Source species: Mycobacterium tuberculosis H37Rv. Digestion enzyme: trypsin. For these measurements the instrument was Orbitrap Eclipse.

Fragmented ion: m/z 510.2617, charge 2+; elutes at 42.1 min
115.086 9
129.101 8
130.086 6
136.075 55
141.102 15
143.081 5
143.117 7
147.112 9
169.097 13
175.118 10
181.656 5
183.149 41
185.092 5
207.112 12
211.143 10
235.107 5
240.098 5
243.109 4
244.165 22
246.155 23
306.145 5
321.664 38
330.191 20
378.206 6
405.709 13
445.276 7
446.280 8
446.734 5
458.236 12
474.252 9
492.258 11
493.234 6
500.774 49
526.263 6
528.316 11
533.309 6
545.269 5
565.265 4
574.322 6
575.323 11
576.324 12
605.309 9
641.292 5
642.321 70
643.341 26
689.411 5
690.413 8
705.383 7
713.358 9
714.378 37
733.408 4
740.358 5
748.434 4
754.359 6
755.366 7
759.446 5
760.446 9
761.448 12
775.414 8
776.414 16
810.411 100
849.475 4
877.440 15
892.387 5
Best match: AAYADGNLPK
Estimated confidence: almost certain
Formula: C45H70N12O15
Monoisotopic mass: 1018.5084 Da
Precursor mass error: +0.5 ppm
Intensity explained: 23%
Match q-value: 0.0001
Species: Mycobacterium tuberculosis
Precursor neutral mass: 1018.509 Da
Order not shown by the fragments: G6-L8
Assignments: a(2) at 115.086, y(1)-H2O at 129.101, y(1)-NH3 at 130.086, immonium Y at 136.075, b(2) at 143.081, y(1) at 147.112, y(2) at 244.165, b(3) at 306.145, y(5) at 528.316, y(6) at 643.341, y(7) at 714.378, y(8) at 877.440
Another precursor seems to contribute: PIPAPSPDAR, charge 2, m/z 510.78; its peaks: y(1) at 175.118, b(2) at 211.143, y(2) at 246.155, y(4) at 458.236, y(5) at 545.269, y(6) at 642.321, y(7) at 713.358, y(8) at 810.411